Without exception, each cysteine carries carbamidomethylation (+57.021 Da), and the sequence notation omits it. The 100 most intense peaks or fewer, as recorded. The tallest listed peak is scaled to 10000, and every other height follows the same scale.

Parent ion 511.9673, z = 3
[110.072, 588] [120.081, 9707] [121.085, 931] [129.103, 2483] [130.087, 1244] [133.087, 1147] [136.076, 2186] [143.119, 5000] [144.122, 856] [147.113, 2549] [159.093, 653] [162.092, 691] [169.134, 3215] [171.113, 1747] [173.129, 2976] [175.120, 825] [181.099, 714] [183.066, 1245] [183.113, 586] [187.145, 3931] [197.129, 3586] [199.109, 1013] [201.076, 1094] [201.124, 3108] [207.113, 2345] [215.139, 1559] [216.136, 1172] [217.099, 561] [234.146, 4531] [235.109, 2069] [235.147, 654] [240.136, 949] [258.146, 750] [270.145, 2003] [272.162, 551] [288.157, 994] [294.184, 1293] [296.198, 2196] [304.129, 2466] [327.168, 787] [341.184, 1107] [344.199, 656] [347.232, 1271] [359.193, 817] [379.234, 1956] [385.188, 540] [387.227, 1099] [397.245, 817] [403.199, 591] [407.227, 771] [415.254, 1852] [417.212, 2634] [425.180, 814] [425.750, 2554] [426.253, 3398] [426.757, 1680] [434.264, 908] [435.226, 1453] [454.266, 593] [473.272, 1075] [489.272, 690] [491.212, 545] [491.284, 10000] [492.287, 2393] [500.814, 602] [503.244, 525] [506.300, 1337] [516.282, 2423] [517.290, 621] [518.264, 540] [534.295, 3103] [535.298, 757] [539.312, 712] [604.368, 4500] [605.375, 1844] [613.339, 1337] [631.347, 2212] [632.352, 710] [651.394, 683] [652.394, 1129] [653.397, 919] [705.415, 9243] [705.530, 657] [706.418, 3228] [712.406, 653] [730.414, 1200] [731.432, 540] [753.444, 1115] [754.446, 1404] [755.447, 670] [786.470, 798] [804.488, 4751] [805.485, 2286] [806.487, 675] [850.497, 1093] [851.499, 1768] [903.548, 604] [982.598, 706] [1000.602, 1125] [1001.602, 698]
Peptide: FSSIVPVVTLGSISK
Match probability: 0.99
PTMs: none
Chemical formula: C71H120N16O21
Monoisotopic mass: 1532.8814 Da
Mass error: -0.9 ppm
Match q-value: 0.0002
Observed mass: 1532.880 Da
Residues whose order the peaks leave open: F1-S2, S3-I4
Interpreted peaks: {"491.284": "y5", "120.081": "Imm-F", "705.415": "y7", "143.119": "int(LG-CO)", "804.488": "y8", "234.146": "y2", "604.368": "y6", "187.145": "int(TL-CO)", "197.129": "int(VP)", "706.418": "y7 isotope", "169.134": "int(VP-CO)", "201.124": "int(SI)", "534.295": "b5", "173.129": "int(SI-CO)", "417.212": "b4-H2O", "147.113": "y1", "129.103": "y1-H2O", "304.129": "b3-H2O", "516.282": "b5-H2O", "492.287": "y5 isotope", "207.113": "a2", "805.485": "y8 isotope", "631.347": "b6", "296.198": "int(VPV)", "235.109": "b2", "270.145": "int(SSI-H2O)", "605.375": "y6 isotope", "171.113": "int(LG)", "215.139": "int(TL)", "435.226": "b4", "506.300": "precursor-NH3+++", "613.339": "b6-H2O", "347.232": "y3", "130.087": "y1-NH3", "730.414": "b7", "216.136": "y2-H2O", "1000.602": "y10", "387.227": "int(SSIV)", "473.272": "y5-H2O", "288.157": "int(SSI)", "240.136": "int(LGS-H2O)", "121.085": "Imm-F isotope", "434.264": "y4", "144.122": "int(LG-CO) isotope", "359.193": "int(TLGS)", "397.245": "int(SIVP)", "786.470": "y8-H2O", "407.227": "a4", "535.298": "b5 isotope", "258.146": "int(LGS)", "632.352": "b6 isotope", "982.598": "y10-H2O", "1001.602": "y10 isotope", "806.487": "y8 2nd isotope", "235.147": "y2 isotope", "712.406": "b7-H2O", "517.290": "b5-H2O isotope", "903.548": "y9", "500.814": "y10++", "183.113": "int(SI-H2O)", "217.099": "b2-H2O", "272.162": "int(TLG)"}

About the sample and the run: Experimental condition: organism: Arabidopsis thaliana; strain: Columbia; material: submerged culture medium; genotype: wild type; medium: B5 liquid medium with 1% sucrose; extract: Lys-C/trypsin digest. Protein cleavage by trypsin. Data were collected with HCD fragmentation on Q Exactive.